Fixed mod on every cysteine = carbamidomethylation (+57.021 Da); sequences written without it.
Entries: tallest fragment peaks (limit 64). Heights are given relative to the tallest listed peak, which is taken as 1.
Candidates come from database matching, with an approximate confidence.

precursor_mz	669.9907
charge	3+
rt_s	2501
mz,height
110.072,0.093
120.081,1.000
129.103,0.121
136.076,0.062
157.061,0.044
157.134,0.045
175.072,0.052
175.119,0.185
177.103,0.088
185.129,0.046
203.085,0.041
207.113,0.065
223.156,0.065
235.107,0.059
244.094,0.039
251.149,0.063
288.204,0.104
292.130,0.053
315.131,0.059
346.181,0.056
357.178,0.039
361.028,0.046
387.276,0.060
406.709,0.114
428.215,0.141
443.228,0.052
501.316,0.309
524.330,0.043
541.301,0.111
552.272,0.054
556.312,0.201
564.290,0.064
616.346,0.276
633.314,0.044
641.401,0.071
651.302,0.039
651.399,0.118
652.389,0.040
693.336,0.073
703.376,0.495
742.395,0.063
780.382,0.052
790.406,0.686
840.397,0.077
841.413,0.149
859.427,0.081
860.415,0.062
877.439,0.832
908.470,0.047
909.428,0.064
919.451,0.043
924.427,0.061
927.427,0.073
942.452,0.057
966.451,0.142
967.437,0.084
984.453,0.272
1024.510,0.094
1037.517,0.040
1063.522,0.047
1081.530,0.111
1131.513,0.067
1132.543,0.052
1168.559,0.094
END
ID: [Acetyl]-LAQHNSFSGFSSSDNVLR
Confidence: 99%
Not ruled out: none
Modifications: acetylation on the N-terminus; Elemental formula: C86H130N26O30; Calculated monoisotopic mass: 2006.9446 Da; Mass error: +2.8 ppm; Bond coverage: 12 of 17; Species: Homo sapiens; Residues whose order the peaks leave open: L1-S6
Assigned peaks: immonium H at 110.07, immonium F at 120.08, int. SS-H2O at 157.06, int. SS at 175.07, y1 at 175.12, int. SF-CO at 207.11, int. SF at 235.11, y2 at 288.20, int. FSG at 292.13, y3 at 387.28, y4 at 501.32, y5 at 616.35, b6 at 693.34, y6 at 703.38, y7 at 790.41, b7 at 840.40, y8-H2O at 859.43, y8-NH3 at 860.42, y8 at 877.44, b8-H2O at 909.43, b8 at 927.43, b9-H2O at 966.45, b9-NH3 at 967.44, b9 at 984.45, y9 at 1024.51, y10-H2O at 1063.52, y10 at 1081.53, b10 at 1131.51, y11 at 1168.56

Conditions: The specimen is from Homo sapiens. Proteolytic enzyme: trypsin. The data were collected using HCD fragmentation.